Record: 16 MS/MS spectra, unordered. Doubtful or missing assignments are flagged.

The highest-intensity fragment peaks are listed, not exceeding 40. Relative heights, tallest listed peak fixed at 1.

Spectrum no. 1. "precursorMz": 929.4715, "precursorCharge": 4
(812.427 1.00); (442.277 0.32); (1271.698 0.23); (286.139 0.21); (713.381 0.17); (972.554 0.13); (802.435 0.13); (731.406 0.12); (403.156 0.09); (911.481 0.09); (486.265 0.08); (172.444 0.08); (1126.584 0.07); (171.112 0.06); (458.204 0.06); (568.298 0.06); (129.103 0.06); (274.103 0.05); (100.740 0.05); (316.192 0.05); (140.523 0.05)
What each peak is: none
Matches: no confident match

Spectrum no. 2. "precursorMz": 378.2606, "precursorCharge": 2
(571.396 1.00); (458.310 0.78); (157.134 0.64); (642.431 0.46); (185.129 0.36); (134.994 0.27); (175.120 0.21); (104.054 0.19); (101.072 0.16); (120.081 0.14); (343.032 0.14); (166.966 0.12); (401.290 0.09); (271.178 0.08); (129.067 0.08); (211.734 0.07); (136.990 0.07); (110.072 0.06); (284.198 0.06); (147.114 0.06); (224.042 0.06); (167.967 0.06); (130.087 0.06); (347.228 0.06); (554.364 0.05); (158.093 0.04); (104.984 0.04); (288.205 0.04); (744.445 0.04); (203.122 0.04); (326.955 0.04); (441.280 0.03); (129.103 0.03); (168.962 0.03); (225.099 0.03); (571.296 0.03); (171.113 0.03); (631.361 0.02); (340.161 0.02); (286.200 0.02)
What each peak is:
- 571.396: y5
- 458.310: y4
- 157.134: a2
- 642.431: y6
- 185.129: b2
- 175.120: y1
- 401.290: y3
- 271.178: y2-NH3
- 284.198: internal IGL
- 554.364: y5-NH3
- 158.093: y1-NH3
- 288.205: y2
- 441.280: y4-NH3
- 171.113: internal IG
- 286.200: y5(2+)
Matches:
1) LAIGLLR, probability 95%
PTMs: none
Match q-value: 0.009
From protein: Ribonuclease J1 (rnjA, Q45493)
Order taken from the database: none

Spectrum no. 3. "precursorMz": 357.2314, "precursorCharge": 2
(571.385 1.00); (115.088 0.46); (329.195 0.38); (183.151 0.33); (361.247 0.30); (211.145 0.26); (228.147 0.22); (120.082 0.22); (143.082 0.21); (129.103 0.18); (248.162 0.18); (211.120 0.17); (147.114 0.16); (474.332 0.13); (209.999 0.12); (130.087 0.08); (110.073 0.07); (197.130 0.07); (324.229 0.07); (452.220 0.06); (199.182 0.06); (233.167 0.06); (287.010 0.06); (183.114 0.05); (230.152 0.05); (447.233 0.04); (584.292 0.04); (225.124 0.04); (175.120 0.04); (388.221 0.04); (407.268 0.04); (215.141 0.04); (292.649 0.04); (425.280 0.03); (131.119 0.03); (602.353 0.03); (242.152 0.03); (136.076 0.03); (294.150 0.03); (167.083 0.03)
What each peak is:
- 571.385: y5
- 115.088: a2
- 183.151: internal PI-CO
- 361.247: y3
- 211.145: internal PI
- 143.082: b2
- 129.103: y1-H2O
- 248.162: y2
- 147.114: y1
- 474.332: y4
- 130.087: y1-NH3
- 197.130: internal LT-H2O
- 324.229: internal PIL
- 230.152: y2-H2O
- 215.141: internal LT
- 425.280: internal PILT
Matches:
1) AAPILTK, probability 85%
PTMs: none
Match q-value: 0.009
From protein: 6-phosphogluconate dehydrogenase, NAD(+)-dependent, decarboxylating (gntZ, P12013)
Order taken from the database: none

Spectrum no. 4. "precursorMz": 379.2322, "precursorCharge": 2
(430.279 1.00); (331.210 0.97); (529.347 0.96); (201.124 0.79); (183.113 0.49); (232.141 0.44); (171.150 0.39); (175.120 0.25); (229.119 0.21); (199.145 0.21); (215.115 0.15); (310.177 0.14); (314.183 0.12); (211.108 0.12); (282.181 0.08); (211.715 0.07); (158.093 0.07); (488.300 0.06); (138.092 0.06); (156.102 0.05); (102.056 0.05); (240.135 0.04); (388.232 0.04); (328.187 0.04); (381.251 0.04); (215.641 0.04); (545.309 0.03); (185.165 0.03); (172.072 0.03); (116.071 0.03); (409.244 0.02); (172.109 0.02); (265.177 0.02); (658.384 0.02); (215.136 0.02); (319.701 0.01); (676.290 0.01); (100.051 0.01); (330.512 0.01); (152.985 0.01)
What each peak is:
- 430.279: y4
- 331.210: y3
- 529.347: y5
- 201.124: a2
- 232.141: y2
- 171.150: internal VV-CO
- 175.120: y1
- 229.119: b2
- 199.145: internal VV
- 215.115: y2-NH3
- 310.177: b3-H2O
- 314.183: y3-NH3
- 211.108: b2-H2O
- 158.093: y1-NH3
- 102.056: a1
- 328.187: b3
- 215.641: y4(2+)
- 409.244: b4-H2O
- 265.177: y5(2+)
Matches:
1) EVVVVGR, probability 95%
PTMs: none
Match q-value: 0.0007
From protein: Bifunctional protein FolD (folD, P54382)
Order taken from the database: E1-V2

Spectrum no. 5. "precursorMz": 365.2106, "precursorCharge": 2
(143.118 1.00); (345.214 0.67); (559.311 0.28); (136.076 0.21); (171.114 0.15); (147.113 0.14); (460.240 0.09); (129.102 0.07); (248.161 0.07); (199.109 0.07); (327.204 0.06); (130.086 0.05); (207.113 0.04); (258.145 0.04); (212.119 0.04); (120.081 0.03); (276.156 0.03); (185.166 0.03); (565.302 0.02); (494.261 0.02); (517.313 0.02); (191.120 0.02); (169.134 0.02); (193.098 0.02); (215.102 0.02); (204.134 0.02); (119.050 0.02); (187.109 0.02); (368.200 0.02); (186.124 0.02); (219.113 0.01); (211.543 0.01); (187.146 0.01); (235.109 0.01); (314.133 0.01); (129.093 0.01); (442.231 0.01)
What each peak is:
- 143.118: a2
- 345.214: y3
- 559.311: y5
- 171.114: b2
- 147.113: y1
- 460.240: y4
- 129.102: y1-H2O
- 248.161: y2
- 199.109: internal PT
- 327.204: y3-H2O
- 130.086: y1-NH3
- 565.302: b6-H2O
- 215.102: internal VD
- 187.109: internal VD-CO
- 314.133: internal DPT
- 442.231: y4-H2O
Matches:
1) GIVDPTK, probability 85%
PTMs: none
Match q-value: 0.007
From protein: Chaperonin GroEL (groEL, P28598)
Order taken from the database: G1-I2

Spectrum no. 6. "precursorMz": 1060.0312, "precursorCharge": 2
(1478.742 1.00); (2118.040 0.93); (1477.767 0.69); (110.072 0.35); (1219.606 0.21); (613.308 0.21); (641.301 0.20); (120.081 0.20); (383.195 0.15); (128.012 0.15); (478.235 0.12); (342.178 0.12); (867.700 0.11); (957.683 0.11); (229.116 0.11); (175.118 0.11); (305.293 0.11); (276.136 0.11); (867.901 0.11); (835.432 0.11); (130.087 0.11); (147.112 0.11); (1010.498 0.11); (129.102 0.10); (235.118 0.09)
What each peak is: none
Matches: no peptide assigned

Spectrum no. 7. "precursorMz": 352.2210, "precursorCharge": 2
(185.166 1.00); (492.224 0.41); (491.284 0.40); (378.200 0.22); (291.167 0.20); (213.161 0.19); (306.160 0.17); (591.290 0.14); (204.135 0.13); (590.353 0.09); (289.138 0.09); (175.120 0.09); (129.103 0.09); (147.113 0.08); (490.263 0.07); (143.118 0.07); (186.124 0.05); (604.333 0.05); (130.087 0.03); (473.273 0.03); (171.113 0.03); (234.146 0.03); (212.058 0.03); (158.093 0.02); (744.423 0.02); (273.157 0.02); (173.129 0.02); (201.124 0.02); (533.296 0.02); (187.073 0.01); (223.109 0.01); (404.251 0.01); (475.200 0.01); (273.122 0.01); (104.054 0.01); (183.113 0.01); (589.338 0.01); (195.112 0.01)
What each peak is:
- 185.166: a2
- 491.284: y5
- 378.200: y4
- 291.167: y3
- 213.161: b2
- 204.135: y2
- 590.353: y6
- 129.103: y1-H2O
- 147.113: y1
- 186.124: y2-H2O
- 130.087: y1-NH3
- 473.273: y5-H2O
- 273.157: y3-H2O
- 173.129: internal LS-CO
- 201.124: internal LS
- 183.113: internal LS-H2O
Matches:
1) LVLSSGK, probability 90%
2) LVISSGK, probability 5%
PTMs: none
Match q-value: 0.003
Order taken from the database: none

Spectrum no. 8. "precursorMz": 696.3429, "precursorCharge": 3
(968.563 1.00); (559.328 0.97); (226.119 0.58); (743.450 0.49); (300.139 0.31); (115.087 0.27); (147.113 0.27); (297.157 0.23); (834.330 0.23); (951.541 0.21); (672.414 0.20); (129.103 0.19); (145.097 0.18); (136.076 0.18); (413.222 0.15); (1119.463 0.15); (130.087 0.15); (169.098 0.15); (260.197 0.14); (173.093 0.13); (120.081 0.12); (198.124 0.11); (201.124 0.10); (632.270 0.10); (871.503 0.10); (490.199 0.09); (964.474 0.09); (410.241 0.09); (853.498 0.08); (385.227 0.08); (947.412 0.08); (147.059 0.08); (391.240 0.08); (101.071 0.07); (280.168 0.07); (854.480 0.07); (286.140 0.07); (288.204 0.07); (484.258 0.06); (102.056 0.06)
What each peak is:
- 968.563: y9
- 559.328: y5
- 226.119: internal PQ
- 743.450: y7
- 300.139: internal PAM
- 147.113: y1
- 297.157: internal PQA
- 834.330: b8
- 951.541: y9-NH3
- 672.414: y6
- 129.103: y1-H2O
- 145.097: a2
- 413.222: internal IPAM
- 1119.463: b11
- 130.087: y1-NH3
- 169.098: internal PA
- 260.197: y2
- 173.093: b2
- 198.124: internal PQ-CO
- 201.124: internal LS
- 632.270: b6
- 871.503: y8
- 490.199: internal DC[+71.0371]LS
- 410.241: internal PQAI
- 947.412: b9
- 391.240: y3
- 101.071: Q immonium
- 280.168: y5(2+)
- 854.480: y8-NH3
- 286.140: internal DIG
Matches:
1) TAGDC[+71.0371]LSDIGDPQAIPAMIK, probability 90%
From protein: Uncharacterized protein YpgR (ypgR, P54169)

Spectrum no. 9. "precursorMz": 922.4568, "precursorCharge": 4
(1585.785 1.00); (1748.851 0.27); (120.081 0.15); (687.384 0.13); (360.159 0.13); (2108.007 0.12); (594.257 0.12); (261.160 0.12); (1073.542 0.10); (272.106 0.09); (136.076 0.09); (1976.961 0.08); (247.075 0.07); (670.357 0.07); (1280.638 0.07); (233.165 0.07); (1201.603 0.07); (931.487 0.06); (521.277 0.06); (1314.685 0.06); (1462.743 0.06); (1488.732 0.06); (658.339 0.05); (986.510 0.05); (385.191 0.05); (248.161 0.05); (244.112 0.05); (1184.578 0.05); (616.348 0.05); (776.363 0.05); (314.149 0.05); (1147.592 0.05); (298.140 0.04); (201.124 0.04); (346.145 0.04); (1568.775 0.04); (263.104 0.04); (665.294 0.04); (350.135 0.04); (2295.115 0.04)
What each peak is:
- 1585.785: y14
- 1748.851: y15
- 120.081: F immonium
- 687.384: b6
- 360.159: internal MDL
- 2108.007: y18
- 594.257: internal PFSFD
- 261.160: b2
- 1073.542: y10
- 272.106: internal PC[+71.0371]
- 136.076: Y immonium
- 1976.961: y17
- 247.075: internal MD
- 670.357: b6-NH3
- 1280.638: b11
- 233.165: a2
- 1201.603: y11
- 521.277: y4
- 1314.685: y12
- 1462.743: b13-H2O
- 1488.732: y13
- 658.339: y5
- 986.510: y9
- 385.191: internal PC[+71.0371]L
- 248.161: y2
- 244.112: internal PC[+71.0371]-CO
- 1184.578: y11-NH3
- 616.348: b5
- 314.149: internal NQA
- 1147.592: b10-H2O
- 201.124: internal LS
- 346.145: internal VMD
- 263.104: internal FD
- 350.135: internal SFD
Matches:
1) IFLNQAPFSFDLSVMDLYPC[+71.0371]LQSGGTLHC[+71.0371]VTK, probability 90%
From protein: D-alanine--D-alanyl carrier protein ligase (dltA, P39581)

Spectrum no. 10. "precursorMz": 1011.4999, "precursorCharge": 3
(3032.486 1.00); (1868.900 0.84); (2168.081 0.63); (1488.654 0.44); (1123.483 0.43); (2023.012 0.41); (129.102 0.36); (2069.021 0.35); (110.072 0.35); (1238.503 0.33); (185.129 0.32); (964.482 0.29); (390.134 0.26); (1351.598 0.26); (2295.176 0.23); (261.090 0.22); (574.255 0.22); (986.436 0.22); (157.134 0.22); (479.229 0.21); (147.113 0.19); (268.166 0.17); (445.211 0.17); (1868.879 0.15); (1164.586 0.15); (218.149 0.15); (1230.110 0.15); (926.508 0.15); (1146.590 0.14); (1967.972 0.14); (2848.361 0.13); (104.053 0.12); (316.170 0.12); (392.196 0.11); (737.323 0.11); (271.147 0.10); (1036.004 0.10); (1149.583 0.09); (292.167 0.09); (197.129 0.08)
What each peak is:
- 3032.486: parent
- 1868.900: y17
- 2168.081: y20
- 1488.654: y13
- 1123.483: y10
- 129.102: y1-H2O
- 2069.021: y19
- 110.072: H immonium
- 1238.503: y11
- 185.129: b2
- 964.482: b8
- 390.134: internal MEE
- 1351.598: y12
- 261.090: internal ME
- 574.255: b5
- 986.436: y9
- 157.134: a2
- 479.229: y4
- 147.113: y1
- 268.166: internal PVA
- 445.211: b4
- 1164.586: b10
- 218.149: y2
- 1230.110: y22(2+)
- 1146.590: b10-H2O
- 1967.972: y18
- 2848.361: y25
- 104.053: M immonium
- 316.170: b3
- 392.196: y3
- 737.323: b6
- 292.167: internal YK
- 197.129: internal VP
Matches:
1) ALMEEYKVTVPVAIHLDHGSSFESC[+71.0371]AK, probability 90%
From protein: Probable fructose-bisphosphate aldolase (fbaA, P13243)

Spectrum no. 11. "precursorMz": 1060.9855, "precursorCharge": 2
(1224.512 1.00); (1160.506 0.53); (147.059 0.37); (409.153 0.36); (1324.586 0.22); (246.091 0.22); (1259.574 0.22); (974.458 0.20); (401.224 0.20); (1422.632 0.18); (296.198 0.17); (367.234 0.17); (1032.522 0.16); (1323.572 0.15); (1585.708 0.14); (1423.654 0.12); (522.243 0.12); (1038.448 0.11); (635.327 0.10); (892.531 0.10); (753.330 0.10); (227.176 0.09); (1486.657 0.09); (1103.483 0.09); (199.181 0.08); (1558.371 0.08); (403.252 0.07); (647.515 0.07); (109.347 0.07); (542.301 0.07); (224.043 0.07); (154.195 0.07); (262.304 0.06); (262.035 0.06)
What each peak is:
- 1224.512: y11
- 409.153: internal C[+71.0371]AY
- 1324.586: y12 M+1
- 974.458: y9-CH4SO
- 401.224: b3
- 1323.572: y12
- 522.243: internal LC[+71.0371]AY
- 1038.448: y9
- 635.327: b5
- 753.330: y6
- 227.176: b2
- 1486.657: y13
- 199.181: a2
Matches:
1) LLC[+71.0371]AYYVGEGDISSQEM[+15.9949]R, probability 90%
From protein: Surfactin synthase subunit 1 (srfAA, P27206)

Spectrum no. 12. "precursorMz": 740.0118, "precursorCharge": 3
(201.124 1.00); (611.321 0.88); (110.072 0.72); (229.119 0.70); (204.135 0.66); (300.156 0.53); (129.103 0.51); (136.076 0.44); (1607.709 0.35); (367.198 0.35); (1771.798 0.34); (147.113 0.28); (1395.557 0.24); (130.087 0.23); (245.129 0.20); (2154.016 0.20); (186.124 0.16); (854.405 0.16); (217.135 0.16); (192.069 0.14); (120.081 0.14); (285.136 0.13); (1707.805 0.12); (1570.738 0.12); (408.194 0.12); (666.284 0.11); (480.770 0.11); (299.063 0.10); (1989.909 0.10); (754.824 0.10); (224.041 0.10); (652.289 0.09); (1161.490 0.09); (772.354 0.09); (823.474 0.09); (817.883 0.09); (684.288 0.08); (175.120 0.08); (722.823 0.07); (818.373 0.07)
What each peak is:
- 201.124: a2
- 611.321: y5
- 110.072: H immonium
- 229.119: b2
- 204.135: y2
- 300.156: b3
- 129.103: y1-H2O
- 136.076: Y immonium
- 1607.709: b13
- 367.198: y3
- 1771.798: y14
- 147.113: y1
- 1395.557: b11
- 130.087: y1-NH3
- 245.129: internal PF
- 186.124: y2-H2O
- 217.135: internal PF-CO
- 120.081: F immonium
- 285.136: internal FH
- 1707.805: y14-CH4SO
- 408.194: internal PFY
- 480.770: y8(2+)
- 1989.909: y16
- 754.824: b12(2+)
- 823.474: y7
- 817.883: y13(2+)
Matches:
1) DIAFHSM[+15.9949]C[+71.0371]EHHLVPFYGK, probability 90%
From protein: GTP cyclohydrolase 1 (folE, P19465)

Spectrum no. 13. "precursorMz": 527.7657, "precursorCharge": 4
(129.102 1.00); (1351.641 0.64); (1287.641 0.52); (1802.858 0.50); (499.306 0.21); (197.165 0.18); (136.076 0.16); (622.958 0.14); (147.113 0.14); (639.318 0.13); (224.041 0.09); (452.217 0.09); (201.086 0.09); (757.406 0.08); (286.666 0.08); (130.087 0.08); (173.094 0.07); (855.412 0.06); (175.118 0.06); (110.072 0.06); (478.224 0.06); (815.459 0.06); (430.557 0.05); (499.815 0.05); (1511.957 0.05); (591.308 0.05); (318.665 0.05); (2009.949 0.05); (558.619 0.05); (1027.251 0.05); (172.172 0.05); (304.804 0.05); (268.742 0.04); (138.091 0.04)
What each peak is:
- 1351.641: y11
- 1287.641: y11-CH4SO
- 1802.858: y16-CH4SO
- 622.958: y16(3+)
- 757.406: b7
- 286.666: y5-CH4SO(2+)
- 175.118: y1
- 318.665: y5(2+)
Matches:
1) KIEGITDLRDESDRTGM[Oxidation]R, probability 60%

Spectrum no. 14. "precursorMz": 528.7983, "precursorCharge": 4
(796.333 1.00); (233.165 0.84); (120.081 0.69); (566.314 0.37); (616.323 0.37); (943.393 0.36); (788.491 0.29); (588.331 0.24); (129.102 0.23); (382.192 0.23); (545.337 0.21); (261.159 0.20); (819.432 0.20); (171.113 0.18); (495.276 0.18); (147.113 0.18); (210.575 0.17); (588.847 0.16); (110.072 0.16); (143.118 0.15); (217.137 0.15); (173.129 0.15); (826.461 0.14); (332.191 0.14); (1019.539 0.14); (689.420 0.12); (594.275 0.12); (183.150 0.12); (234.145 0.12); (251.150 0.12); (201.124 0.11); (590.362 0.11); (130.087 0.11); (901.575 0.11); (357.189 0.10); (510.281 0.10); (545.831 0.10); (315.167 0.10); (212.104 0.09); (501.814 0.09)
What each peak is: none
Matches: unidentified

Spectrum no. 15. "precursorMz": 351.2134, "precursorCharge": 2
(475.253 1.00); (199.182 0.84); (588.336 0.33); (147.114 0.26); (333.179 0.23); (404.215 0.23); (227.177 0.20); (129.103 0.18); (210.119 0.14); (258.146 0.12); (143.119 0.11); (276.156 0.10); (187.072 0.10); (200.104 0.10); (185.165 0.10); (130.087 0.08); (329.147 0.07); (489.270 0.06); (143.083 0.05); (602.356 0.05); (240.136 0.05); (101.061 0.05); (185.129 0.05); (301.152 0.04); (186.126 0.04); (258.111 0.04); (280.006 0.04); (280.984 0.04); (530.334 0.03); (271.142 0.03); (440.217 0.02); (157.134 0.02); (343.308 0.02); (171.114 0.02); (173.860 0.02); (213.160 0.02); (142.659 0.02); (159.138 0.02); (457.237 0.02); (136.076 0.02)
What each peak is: none
Matches: unassigned

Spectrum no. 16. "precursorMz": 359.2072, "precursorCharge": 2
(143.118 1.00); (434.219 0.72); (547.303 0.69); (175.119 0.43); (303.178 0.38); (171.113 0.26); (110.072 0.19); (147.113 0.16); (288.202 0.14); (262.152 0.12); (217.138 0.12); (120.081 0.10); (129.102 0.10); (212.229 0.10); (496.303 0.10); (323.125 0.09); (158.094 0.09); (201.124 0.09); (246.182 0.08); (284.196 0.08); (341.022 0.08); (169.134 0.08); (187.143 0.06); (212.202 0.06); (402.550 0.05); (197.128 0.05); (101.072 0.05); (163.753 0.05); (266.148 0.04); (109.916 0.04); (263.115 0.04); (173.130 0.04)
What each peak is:
- 143.118: a2
- 434.219: y4
- 547.303: y5
- 175.119: y1
- 303.178: y3
- 171.113: b2
- 158.094: y1-NH3
- 284.196: b3
Matches:
1) GLLMGAR, probability 55%

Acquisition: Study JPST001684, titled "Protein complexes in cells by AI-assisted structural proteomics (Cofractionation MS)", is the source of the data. Taxonomy: Bacillus subtilis subsp. subtilis str. 168. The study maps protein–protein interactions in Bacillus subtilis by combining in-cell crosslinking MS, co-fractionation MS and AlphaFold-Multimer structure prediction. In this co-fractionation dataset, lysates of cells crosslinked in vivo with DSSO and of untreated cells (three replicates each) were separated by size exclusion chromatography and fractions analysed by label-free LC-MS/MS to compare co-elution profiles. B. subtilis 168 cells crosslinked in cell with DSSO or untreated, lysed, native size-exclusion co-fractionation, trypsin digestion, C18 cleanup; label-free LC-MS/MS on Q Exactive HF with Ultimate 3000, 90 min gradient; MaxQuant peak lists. Protease for the digest: trypsin.